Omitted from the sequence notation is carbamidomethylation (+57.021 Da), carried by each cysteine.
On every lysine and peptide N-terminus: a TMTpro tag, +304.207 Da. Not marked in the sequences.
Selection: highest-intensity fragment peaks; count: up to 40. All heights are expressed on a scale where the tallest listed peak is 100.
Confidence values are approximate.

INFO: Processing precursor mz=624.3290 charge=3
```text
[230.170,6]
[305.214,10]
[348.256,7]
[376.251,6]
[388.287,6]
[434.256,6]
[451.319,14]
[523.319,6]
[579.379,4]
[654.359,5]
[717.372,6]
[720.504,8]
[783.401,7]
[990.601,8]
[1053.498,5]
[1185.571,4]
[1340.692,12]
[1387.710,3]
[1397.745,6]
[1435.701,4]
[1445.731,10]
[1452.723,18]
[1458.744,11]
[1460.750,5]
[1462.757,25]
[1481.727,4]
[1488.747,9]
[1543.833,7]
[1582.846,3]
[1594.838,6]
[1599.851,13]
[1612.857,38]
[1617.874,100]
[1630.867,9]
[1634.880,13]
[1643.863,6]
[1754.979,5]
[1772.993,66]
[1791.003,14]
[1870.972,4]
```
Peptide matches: {"AFMESNS(ph)LRK": "60%", "AFMES(ph)NSLRK": "30%"}
Too few site-determining ions to place the modification firmly.
From protein: Tectonic-like complex member MKS1 (Mks1, Q499Q5); Species: Rattus norvegicus; Observed mass: 1869.965 Da
Interpreted peaks for the leading candidate:
```text
[230.170,6] (none)
[305.214,10] (whole tag)
[348.256,7] (a1)
[376.251,6] (b1)
[388.287,6] (none)
[434.256,6] (none)
[451.319,14] (y1)
[523.319,6] (b2)
[579.379,4] (none)
[654.359,5] (b3)
[717.372,6] (none)
[720.504,8] (y3)
[783.401,7] (b4)
[990.601,8] (y6-H3PO4)
[1053.498,5] (b7-H3PO4)
[1185.571,4] (none)
[1340.692,12] (none)
[1387.710,3] (none)
[1397.745,6] (y9-H3PO4)
[1435.701,4] (none)
[1445.731,10] (none)
[1452.723,18] (none)
[1458.744,11] (none)
[1460.750,5] (none)
[1462.757,25] (none)
[1481.727,4] (none)
[1488.747,9] (none)
[1543.833,7] (none)
[1582.846,3] (none)
[1594.838,6] (none)
[1599.851,13] (none)
[1612.857,38] (none)
[1617.874,100] (none)
[1630.867,9] (none)
[1634.880,13] (none)
[1643.863,6] (none)
[1754.979,5] (none)
[1772.993,66] (none)
[1791.003,14] (none)
[1870.972,4] (precursor)
```

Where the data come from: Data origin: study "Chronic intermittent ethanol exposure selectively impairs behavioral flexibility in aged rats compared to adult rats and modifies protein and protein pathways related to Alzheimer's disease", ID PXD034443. The sample originates from Rattus norvegicus. Enzyme: trypsin. The instrument in this experiment was Q Exactive HF.